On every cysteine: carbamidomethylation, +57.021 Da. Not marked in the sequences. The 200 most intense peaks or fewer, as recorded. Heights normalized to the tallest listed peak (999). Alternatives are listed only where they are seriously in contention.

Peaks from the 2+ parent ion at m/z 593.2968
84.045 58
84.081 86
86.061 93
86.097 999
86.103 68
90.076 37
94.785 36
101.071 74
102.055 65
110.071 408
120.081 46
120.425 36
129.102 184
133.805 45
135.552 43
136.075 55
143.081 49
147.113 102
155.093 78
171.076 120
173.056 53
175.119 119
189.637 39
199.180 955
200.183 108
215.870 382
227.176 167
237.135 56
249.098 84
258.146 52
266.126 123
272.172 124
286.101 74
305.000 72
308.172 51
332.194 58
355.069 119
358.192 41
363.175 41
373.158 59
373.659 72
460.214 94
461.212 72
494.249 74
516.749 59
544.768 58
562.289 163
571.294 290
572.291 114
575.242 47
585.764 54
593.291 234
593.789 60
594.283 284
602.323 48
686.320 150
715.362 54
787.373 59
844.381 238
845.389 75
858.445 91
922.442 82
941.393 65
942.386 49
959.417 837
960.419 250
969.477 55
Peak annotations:
- imm. Q-NH3, 84.045
- imm. L/I, 86.097
- imm. Q, 101.071
- int. DG, 173.056
- y1, 175.119
- a2, 199.180
- a2 isotope, 200.183
- b2, 227.176
- y2, 272.172
- y5, 571.294
- y6, 686.320
- y7, 787.373
- y9, 959.417
- y9 isotope, 960.419
Peptide call: LIDGTDGNQPR 99%
PTMs: none; Molecular formula: C48H80N16O19; Theoretical neutral mass: 1184.5786 Da; Mass error: +0.4 ppm; Intensity explained: 46%; Measured neutral mass: 1184.579 Da

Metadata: Cleaved with trypsin. MS/MS on Q Exactive HF-X, fragmentation by HCD.